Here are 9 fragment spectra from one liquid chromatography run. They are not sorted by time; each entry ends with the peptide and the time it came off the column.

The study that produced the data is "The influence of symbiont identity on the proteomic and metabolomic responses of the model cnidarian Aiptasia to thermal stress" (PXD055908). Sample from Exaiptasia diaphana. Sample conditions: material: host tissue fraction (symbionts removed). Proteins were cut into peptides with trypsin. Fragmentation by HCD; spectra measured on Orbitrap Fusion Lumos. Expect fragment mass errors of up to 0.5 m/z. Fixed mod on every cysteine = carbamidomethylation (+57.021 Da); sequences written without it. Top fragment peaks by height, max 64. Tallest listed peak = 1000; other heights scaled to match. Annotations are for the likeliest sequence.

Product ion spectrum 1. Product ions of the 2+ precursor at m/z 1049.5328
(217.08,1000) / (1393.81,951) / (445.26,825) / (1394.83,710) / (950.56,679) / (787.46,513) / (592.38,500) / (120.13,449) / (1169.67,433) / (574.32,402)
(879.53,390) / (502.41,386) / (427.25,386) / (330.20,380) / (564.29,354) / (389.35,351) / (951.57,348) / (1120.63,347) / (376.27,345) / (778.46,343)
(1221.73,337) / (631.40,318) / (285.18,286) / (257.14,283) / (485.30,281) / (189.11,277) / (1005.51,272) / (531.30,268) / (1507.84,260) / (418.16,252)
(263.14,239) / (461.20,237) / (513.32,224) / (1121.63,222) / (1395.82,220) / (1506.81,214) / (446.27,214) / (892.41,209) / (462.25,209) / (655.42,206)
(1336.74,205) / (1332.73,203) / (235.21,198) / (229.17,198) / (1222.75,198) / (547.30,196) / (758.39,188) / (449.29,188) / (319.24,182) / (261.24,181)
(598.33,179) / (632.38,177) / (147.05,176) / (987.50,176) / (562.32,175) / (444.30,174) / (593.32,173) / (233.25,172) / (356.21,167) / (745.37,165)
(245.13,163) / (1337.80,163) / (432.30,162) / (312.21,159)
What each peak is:
| m/z | ion |
|---|---|
| 120.13 | Imm-F |
| 147.05 | y1 |
| 189.11 | a2 |
| 217.08 | b2 |
| 312.21 | b3-H2O |
| 330.20 | b3 |
| 389.35 | y3 |
| 427.25 | b4-H2O |
| 445.26 | b4 |
| 446.27 | b4 iso1 |
| 485.30 | y4-NH3 |
| 502.41 | y4 |
| 564.29 | a5 |
| 574.32 | b5-H2O |
| 592.38 | b5 |
| 593.32 | b5 iso1 |
| 631.40 | y5 |
| 778.46 | y6 |
| 879.53 | y7 |
| 950.56 | y8 |
| 951.57 | y8 iso1 |
| 1120.63 | y10 |
| 1121.63 | y10 iso1 |
| 1221.73 | y11 |
| 1222.75 | y11 iso1 |
| 1336.74 | y12 |
| 1337.80 | y12 iso1 |
| 1393.81 | y13 |
| 1394.83 | y13 iso1 |
| 1506.81 | y14 |
Assignment: SELDFIGDTAVATFEILEK
Estimated confidence: almost certain
Eluted at 83.5 min

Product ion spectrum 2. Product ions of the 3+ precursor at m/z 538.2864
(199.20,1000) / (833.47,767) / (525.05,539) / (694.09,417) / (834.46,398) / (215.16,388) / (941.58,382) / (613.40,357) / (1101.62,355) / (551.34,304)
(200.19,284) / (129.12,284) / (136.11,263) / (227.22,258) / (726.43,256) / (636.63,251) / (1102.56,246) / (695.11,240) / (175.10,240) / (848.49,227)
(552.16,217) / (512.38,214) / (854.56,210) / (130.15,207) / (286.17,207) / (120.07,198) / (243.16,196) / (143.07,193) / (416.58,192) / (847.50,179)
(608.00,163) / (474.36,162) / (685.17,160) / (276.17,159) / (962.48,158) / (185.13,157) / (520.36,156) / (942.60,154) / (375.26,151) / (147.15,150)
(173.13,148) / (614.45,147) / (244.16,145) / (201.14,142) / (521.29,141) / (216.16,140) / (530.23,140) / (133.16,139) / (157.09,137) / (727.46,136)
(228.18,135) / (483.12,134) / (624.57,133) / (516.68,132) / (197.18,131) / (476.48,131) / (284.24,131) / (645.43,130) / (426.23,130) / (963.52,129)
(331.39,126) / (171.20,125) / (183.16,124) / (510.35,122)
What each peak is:
| m/z | ion |
|---|---|
| 175.10 | y1 |
| 199.20 | a2 |
| 227.22 | b2 |
| 276.17 | y2 |
| 375.26 | y3 |
| 512.38 | y4 or b5 |
| 551.34 | y9^2 or b10^2 |
| 608.00 | y10^2 |
| 613.40 | y5 |
| 614.45 | y5 iso1 |
| 636.63 | y11^2 |
| 694.09 | y12^2 |
| 726.43 | y6 |
| 727.46 | y6 iso1 |
| 854.56 | y7 |
| 941.58 | y8 |
| 942.60 | y8 iso1 |
| 1101.62 | y9 or b10 |
Assignment: LIDGICSQLTHVTR
Estimated confidence: almost certain
Eluted at 43.0 min

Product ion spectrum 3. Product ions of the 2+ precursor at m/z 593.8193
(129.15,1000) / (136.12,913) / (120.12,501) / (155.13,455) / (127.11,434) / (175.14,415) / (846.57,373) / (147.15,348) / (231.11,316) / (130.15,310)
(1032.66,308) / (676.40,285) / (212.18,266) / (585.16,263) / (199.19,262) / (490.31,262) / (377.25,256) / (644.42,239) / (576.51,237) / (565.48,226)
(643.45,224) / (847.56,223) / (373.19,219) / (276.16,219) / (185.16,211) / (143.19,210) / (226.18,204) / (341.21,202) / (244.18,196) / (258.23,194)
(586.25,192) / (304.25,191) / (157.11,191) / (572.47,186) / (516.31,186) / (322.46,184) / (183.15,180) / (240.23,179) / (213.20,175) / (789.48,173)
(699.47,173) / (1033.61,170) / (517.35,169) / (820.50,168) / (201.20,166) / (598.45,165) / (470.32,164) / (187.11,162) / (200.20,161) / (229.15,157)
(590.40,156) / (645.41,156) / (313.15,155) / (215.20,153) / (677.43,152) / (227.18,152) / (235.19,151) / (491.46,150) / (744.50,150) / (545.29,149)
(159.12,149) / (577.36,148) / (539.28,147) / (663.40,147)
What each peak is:
| m/z | ion |
|---|---|
| 127.11 | a2 |
| 129.15 | y1-H2O |
| 147.15 | y1 |
| 155.13 | b2 |
| 212.18 | b3 |
| 258.23 | y2-H2O |
| 276.16 | y2 |
| 313.15 | a4 |
| 341.21 | b4 |
| 377.25 | y3 |
| 490.31 | y4 |
| 565.48 | y11^2 |
| 598.45 | b7 |
| 676.40 | y6 |
| 677.43 | y6 iso1 |
| 789.48 | y7 |
| 846.57 | y8 |
| 847.56 | y8 iso1 |
| 1032.66 | y10 |
| 1033.61 | y10 iso1 |
Assignment: GPGEGISVLTEK
Estimated confidence: almost certain
Eluted at 35.0 min

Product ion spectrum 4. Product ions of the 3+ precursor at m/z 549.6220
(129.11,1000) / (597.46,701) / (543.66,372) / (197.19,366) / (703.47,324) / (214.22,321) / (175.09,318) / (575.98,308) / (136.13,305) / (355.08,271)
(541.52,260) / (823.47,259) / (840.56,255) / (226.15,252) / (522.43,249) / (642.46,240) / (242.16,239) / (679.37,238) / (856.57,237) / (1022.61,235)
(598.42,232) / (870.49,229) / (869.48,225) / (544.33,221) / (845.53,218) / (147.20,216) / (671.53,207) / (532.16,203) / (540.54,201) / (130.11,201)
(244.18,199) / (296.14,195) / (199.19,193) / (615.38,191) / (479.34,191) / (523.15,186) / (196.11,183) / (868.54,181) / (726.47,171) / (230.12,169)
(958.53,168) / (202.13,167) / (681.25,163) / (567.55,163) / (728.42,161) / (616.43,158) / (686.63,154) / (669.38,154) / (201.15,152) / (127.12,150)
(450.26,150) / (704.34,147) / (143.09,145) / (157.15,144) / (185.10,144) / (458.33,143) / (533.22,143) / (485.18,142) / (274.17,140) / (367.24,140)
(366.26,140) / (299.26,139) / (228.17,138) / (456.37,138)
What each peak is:
| m/z | ion |
|---|---|
| 157.15 | y1-H2O or b3^2 |
| 175.09 | y1 |
| 214.22 | a2 |
| 242.16 | b2 |
| 296.14 | b3-NH3 |
| 366.26 | b4-H2O |
| 367.24 | b4-NH3 |
| 450.26 | y3 |
| 479.34 | b5-H2O |
| 485.18 | b9^2 |
| 543.66 | p-H2O^3 |
| 575.98 | y9^2 |
| 597.46 | a6 |
| 679.37 | y5 |
| 703.47 | y12^2 |
| 726.47 | b7 |
| 1022.61 | y8 |
Assignment: QIAALKTELNDM[+15.9949]QR
Estimated confidence: almost certain
Eluted at 27.5 min

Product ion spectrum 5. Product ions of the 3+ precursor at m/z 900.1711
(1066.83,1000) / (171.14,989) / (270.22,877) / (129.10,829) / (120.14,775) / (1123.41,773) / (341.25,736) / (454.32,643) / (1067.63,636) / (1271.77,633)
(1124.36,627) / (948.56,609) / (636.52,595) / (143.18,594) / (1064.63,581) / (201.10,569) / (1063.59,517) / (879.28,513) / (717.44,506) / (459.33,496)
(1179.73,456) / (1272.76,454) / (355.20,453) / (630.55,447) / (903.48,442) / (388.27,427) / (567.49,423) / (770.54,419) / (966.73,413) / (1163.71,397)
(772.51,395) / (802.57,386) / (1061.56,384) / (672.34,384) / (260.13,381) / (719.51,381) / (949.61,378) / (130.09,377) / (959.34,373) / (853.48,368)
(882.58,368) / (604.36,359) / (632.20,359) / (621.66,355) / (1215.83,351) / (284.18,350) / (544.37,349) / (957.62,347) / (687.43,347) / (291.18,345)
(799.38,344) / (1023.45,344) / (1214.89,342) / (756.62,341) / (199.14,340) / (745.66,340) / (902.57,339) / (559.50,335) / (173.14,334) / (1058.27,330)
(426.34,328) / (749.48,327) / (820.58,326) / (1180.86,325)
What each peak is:
| m/z | ion |
|---|---|
| 120.14 | Imm-F |
| 129.10 | y1-H2O |
| 143.18 | a2 |
| 171.14 | b2 |
| 260.13 | y2 |
| 270.22 | b3 |
| 341.25 | b4 |
| 388.27 | y3 |
| 454.32 | b5 |
| 459.33 | y4 |
| 567.49 | b6 |
| 719.51 | y6 |
| 749.48 | b8-H2O or y20^3 |
| 902.57 | y16^2 |
| 948.56 | y8 |
| 949.61 | y8 iso1 |
| 966.73 | y17^2 |
| 1061.56 | y9 |
| 1066.83 | y19^2 |
| 1123.41 | y20^2 |
| 1179.73 | y21^2 |
| 1271.77 | y11 |
| 1272.76 | y11 iso1 |
Assignment: AVVALLSIQDSDKSPLLNDFLAQIK
Estimated confidence: almost certain
Eluted at 80.9 min

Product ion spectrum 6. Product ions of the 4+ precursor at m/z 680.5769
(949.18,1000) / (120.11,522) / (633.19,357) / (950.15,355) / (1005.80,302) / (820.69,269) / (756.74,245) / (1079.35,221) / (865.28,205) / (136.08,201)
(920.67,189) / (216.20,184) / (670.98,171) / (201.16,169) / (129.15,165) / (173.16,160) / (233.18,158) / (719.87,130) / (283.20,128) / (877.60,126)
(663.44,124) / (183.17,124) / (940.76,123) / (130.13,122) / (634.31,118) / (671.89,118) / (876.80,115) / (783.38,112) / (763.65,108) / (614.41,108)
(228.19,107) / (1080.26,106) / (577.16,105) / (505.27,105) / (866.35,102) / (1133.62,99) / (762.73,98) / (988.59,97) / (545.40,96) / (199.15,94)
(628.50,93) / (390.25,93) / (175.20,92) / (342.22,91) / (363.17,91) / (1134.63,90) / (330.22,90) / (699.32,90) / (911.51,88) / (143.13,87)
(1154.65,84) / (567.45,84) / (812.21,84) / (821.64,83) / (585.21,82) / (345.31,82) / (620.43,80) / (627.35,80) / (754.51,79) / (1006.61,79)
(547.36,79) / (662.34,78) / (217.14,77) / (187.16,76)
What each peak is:
| m/z | ion |
|---|---|
| 120.11 | Imm-F |
| 136.08 | Imm-Y |
| 173.16 | a2 |
| 175.20 | y1 |
| 183.17 | b2-H2O |
| 201.16 | b2 |
| 330.22 | b3-H2O |
| 390.25 | y3 |
| 505.27 | y4 |
| 547.36 | y13^3 |
| 585.21 | y14^3 |
| 620.43 | y5 |
| 633.19 | y16^3 |
| 670.98 | y17^3 |
| 762.73 | y12^2 or y19^3 |
| 783.38 | y6 or b14^2 |
| 820.69 | y13^2 |
| 876.80 | y14^2 |
| 911.51 | y7 |
| 920.67 | y15^2 |
| 949.18 | y16^2 |
| 1005.80 | y17^2 |
| 1079.35 | y18^2 |
| 1154.65 | y9 |
Assignment: EAFSQFIGSLDEIQKDKYDDSQR
Estimated confidence: almost certain
Eluted at 61.0 min

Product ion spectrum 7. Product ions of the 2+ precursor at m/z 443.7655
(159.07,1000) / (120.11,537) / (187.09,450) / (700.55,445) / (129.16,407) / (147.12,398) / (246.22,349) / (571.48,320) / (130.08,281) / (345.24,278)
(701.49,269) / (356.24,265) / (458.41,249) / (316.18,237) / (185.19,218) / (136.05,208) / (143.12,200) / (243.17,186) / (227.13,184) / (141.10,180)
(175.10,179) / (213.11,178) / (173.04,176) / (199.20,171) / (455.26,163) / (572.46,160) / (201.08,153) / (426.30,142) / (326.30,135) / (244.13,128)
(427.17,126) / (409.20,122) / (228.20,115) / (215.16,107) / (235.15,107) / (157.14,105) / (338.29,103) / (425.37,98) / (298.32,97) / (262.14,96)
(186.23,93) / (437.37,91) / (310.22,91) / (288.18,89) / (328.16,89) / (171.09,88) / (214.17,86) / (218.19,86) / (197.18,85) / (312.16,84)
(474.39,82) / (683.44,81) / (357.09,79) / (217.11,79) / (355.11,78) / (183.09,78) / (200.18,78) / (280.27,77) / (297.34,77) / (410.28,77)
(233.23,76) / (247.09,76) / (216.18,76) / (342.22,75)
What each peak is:
| m/z | ion |
|---|---|
| 129.16 | y1-H2O |
| 147.12 | y1 |
| 159.07 | a2 |
| 187.09 | b2 |
| 246.22 | y2 |
| 288.18 | a3 |
| 316.18 | b3 |
| 345.24 | y3 |
| 458.41 | y4 |
| 571.48 | y5 |
| 572.46 | y5 iso1 |
| 683.44 | y6-NH3 |
| 700.55 | y6 |
Assignment: DAELLVVK
Estimated confidence: almost certain
Eluted at 38.0 min

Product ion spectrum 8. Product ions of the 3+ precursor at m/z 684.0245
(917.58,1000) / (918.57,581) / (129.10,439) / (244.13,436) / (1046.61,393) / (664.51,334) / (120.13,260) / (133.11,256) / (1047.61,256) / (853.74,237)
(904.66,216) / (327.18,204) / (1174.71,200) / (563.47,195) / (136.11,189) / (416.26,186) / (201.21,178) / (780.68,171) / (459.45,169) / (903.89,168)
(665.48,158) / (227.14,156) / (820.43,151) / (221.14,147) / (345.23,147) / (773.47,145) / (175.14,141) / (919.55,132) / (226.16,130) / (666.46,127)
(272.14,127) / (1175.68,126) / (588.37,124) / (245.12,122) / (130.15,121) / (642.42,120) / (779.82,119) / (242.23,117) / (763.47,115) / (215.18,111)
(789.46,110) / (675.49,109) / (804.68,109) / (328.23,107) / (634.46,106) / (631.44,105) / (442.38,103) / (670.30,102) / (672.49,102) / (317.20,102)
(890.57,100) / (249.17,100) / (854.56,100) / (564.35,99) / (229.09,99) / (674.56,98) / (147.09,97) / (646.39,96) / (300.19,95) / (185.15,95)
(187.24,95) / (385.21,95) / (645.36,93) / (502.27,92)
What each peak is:
| m/z | ion |
|---|---|
| 120.13 | Imm-F |
| 175.14 | y1 |
| 226.16 | b2-H2O |
| 227.14 | b2-NH3 |
| 244.13 | b2 |
| 300.19 | y3-NH3 |
| 317.20 | y3 |
| 327.18 | b3-H2O |
| 345.23 | b3 |
| 416.26 | y4 |
| 459.45 | y9^2 |
| 563.47 | y5 |
| 646.39 | y6-H2O |
| 664.51 | y6 |
| 665.48 | y6 iso1 |
| 763.47 | y7 |
| 820.43 | y8 |
| 853.74 | y16^2 |
| 917.58 | y9 |
| 918.57 | y9 iso1 |
| 1046.61 | y10 |
| 1047.61 | y10 iso1 |
| 1174.71 | y11 |
| 1175.68 | y11 iso1 |
Assignment: DQTFAEALKEPGVTFVAAR
Estimated confidence: almost certain
Eluted at 58.8 min

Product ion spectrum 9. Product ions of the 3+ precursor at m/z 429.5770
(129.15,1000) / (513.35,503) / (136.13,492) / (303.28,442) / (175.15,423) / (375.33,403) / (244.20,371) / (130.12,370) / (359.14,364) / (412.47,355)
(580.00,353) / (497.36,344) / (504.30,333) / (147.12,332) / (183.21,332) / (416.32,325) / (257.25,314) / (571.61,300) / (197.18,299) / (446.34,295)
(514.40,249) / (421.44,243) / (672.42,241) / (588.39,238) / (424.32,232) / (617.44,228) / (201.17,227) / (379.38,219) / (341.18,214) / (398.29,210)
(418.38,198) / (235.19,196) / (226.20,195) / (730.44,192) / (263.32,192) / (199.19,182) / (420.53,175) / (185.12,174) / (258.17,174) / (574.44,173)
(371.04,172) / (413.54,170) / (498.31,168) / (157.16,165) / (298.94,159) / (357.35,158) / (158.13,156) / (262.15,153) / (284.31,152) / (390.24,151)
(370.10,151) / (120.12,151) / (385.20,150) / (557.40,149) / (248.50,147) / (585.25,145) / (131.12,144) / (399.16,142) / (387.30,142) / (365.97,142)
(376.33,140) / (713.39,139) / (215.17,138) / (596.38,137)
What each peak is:
| m/z | ion |
|---|---|
| 157.16 | y1-H2O |
| 175.15 | y1 |
| 257.25 | b4^2 |
| 262.15 | y2 |
| 357.35 | b6^2 or y3-H2O |
| 375.33 | y3 |
| 376.33 | y3 iso1 |
| 398.29 | b3 |
| 421.44 | b7^2 |
| 446.34 | y4 |
| 513.35 | b4 or b9^2 |
| 574.44 | y5 |
| 580.00 | y10^2 |
| 713.39 | b6 |
Assignment: KLRDAEQALSR
Estimated confidence: almost certain
Eluted at 15.1 min